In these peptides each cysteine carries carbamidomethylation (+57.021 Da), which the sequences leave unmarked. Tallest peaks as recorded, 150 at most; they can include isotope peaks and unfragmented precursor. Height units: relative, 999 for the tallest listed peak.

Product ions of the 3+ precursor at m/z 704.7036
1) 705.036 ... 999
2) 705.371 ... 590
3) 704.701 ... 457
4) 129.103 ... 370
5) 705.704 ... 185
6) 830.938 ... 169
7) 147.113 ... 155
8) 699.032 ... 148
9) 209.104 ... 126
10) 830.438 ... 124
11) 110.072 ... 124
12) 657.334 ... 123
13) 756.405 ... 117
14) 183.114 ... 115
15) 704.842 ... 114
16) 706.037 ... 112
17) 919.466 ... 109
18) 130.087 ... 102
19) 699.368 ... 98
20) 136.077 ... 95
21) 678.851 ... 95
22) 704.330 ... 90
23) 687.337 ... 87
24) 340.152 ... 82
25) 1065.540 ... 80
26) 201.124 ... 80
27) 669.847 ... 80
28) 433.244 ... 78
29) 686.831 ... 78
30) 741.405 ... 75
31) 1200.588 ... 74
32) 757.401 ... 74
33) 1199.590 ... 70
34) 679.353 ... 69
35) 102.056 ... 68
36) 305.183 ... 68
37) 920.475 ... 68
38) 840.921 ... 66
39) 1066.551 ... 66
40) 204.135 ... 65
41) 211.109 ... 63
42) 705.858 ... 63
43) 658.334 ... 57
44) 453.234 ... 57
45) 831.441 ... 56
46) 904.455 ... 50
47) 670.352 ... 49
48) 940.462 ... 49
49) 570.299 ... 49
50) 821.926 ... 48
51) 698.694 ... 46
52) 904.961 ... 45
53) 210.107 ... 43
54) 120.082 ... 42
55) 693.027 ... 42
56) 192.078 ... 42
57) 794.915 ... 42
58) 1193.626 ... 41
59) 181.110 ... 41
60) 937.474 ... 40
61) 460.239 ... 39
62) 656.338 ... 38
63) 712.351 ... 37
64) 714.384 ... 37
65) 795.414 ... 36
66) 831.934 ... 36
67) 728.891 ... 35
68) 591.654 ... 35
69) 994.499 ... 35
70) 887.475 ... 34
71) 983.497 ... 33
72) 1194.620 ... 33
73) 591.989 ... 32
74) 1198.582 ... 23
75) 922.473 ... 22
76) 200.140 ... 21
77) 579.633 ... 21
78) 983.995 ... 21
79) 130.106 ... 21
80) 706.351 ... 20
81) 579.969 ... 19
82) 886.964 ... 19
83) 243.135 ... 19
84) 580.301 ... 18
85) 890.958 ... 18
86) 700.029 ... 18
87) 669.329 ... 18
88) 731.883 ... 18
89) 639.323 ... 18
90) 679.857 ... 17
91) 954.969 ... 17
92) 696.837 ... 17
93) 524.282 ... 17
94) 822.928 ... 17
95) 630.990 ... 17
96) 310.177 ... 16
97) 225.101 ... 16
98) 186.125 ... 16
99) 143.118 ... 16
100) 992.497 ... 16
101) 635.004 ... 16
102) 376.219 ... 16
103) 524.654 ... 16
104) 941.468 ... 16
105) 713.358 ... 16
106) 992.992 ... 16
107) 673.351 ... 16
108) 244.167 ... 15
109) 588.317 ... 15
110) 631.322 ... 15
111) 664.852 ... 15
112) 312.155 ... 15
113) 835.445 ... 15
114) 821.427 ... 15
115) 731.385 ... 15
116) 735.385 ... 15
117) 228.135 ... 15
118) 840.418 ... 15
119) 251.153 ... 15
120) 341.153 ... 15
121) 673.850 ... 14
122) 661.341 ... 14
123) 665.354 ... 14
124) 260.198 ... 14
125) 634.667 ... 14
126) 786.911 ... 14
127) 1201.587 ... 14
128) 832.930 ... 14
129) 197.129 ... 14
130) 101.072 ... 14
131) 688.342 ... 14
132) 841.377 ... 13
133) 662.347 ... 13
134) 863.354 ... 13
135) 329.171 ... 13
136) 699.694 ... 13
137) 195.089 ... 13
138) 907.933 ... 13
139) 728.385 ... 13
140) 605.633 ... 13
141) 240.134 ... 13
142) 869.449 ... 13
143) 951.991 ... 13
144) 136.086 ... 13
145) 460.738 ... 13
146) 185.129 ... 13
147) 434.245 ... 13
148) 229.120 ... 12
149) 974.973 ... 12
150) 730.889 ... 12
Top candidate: [Gln->pyro-Glu]-QVEIAQREGAKYVSHGATGK - confident, 99%
Modifications: cyclisation to pyroglutamate on the N-terminus
Molecular formula: C91H146N28O30
Theoretical neutral mass: 2111.0760 Da
Intensity explained: 74%
Peak annotations:
* 101.072 = Q immonium
* 102.056 = E immonium
* 110.072 = H immonium
* 129.103 = y1-H2O
* 130.087 = y1-NH3
* 130.106 = y1-H2O isotope
* 136.077 = Y immonium
* 147.113 = y1
* 183.114 = a2
* 185.129 = internal IA
* 186.125 = y2-H2O
* 195.089 = internal HG
* 200.140 = internal AK
* 201.124 = internal VE-CO
* 204.135 = y2
* 211.109 = b2
* 225.101 = internal SH
* 229.120 = internal VE
* 243.135 = internal EI
* 305.183 = y3
* 312.155 = a3
* 329.171 = y7++
* 340.152 = b3
* 341.153 = b3 isotope
* 376.219 = y4
* 433.244 = y5
* 434.245 = y5 isotope
* 453.234 = b4
* 460.239 = y9++
* 460.738 = y9++ isotope
* 524.282 = y10++
* 570.299 = y6
* 588.317 = y12++
* 591.654 = y17+++
* 591.989 = y17+++ isotope
* 634.667 = y18+++
* 635.004 = y18+++ isotope
* 639.323 = y7-H2O
* 657.334 = y7
* 658.334 = y7 isotope
* 669.847 = b12-H2O++
* 670.352 = b12-H2O++ isotope
* 678.851 = b12++
* 679.353 = b12++ isotope
* 679.857 = b12++ 2nd isotope
* 698.694 = precursor-H2O+++
* 699.032 = precursor-NH3+++
* 699.368 = precursor-NH3+++ isotope
* 704.701 = precursor+++
* 705.036 = precursor+++ isotope
* 705.371 = precursor+++ 2nd isotope
* 705.704 = precursor+++ 3rd isotope
* 728.385 = b13++
* 730.889 = y14++
* 731.385 = y14++ isotope
* 731.883 = y14++ 2nd isotope
* 756.405 = y8
* 794.915 = y15++
* 795.414 = y15++ isotope
* 821.427 = y16-H2O++
* 821.926 = y16-NH3++
* 830.438 = y16++
* 830.938 = y16++ isotope
* 831.441 = y16++ 2nd isotope
* 840.418 = b15++
* 886.964 = y17++
* 904.455 = b17++
* 904.961 = b17++ isotope
* 919.466 = y9
* 920.475 = y9 isotope
* 937.474 = b8
* 954.969 = b18++
* 974.973 = b19-NH3++
* 983.497 = b19++
* 983.995 = b19++ isotope
* 994.499 = b9
* 1065.540 = b10
* 1066.551 = b10 isotope
* 1193.626 = b11
* 1194.620 = b11 isotope

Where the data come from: Taxonomy: Homo sapiens. The sample was digested using trypsin. Precursors were fragmented using HCD.